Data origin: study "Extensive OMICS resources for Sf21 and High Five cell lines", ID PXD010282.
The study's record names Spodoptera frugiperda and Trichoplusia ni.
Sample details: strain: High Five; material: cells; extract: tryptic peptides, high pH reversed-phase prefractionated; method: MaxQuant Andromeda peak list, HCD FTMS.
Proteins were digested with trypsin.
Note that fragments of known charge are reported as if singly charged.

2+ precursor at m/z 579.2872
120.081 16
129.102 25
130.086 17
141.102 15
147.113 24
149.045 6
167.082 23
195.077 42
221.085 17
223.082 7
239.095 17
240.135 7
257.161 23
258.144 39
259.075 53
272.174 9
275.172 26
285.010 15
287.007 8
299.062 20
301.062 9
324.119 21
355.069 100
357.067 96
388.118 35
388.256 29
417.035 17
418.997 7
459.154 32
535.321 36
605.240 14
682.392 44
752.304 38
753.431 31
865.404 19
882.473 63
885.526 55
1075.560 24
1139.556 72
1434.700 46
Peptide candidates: {"QM[Oxidation]EAFFLQK": "confident"}
Theoretical neutral mass: 1156.5587 Da
Share of listed intensity explained: 45%
Bonds covered: 7 of 8
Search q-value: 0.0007
Precursor neutral mass: 1156.560 Da
Order not fixed by the main ion series: Q1-M2
Peak labels: 120.08: imm(F); 129.10: y1-H2O; 130.09: y1-NH3; 147.11: y1; 257.16: y2-H2O; 258.14: y2-NH3; 259.08: b2-NH3; 275.17: y2; 388.12: b3-NH3; 388.26: y3; 459.15: b4-NH3; 535.32: y4; 605.24: b5-H2O; 682.39: y5; 752.30: b6-H2O; 753.43: y6; 882.47: y7